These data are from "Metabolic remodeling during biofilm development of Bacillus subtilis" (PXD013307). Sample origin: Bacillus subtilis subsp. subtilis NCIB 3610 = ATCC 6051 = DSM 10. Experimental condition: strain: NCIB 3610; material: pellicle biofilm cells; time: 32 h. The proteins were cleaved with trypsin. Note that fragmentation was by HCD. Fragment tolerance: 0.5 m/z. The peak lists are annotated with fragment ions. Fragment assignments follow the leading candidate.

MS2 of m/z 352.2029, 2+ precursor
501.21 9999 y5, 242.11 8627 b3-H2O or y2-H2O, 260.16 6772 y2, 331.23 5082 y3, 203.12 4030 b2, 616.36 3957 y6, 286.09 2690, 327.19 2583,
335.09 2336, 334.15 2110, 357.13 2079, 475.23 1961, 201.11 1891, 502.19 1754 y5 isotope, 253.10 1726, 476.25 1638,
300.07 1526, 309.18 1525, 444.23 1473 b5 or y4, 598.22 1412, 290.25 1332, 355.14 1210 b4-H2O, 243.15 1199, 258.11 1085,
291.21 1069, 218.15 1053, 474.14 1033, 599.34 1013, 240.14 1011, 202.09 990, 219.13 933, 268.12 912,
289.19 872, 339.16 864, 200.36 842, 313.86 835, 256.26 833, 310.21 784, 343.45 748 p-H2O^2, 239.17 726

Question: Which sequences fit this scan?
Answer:
1. SDGLALK, probability 95%